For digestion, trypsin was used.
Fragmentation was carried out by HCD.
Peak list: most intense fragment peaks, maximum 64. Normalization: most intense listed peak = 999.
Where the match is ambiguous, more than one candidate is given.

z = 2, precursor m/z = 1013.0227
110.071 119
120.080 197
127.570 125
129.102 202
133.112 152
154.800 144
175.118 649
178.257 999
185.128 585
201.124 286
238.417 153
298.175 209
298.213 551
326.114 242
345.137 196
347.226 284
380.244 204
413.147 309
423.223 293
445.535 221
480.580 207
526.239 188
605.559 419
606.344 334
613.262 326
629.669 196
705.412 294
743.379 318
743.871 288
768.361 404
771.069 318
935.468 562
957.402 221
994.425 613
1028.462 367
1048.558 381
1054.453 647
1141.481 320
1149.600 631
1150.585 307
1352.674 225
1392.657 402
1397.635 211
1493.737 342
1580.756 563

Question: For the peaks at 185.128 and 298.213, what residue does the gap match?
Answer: The gap is 113.085, which matches leucine or isoleucine (L/I), residue mass 113.084.

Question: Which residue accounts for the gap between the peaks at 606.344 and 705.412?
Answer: The gap is 99.068, which matches valine (V), residue mass 99.068.

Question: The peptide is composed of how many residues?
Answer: Residue count: 19.

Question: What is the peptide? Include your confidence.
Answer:
- LALFSTNETIDDVSTASIK - 0.99

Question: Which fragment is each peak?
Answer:
* 120.080 = imm. F
* 129.102 = y1-H2O
* 185.128 = b2
* 298.213 = b3
* 347.226 = y3
* 606.344 = y6
* 705.412 = y7
* 935.468 = y9
* 1048.558 = y10
* 1149.600 = y11
* 1392.657 = y13
* 1493.737 = y14
* 1580.756 = y15

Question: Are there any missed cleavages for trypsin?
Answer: No.

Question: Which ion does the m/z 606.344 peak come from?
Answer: Ion y6 is the peak at m/z 606.344: the last 6 residues (STASIK), charge 1+.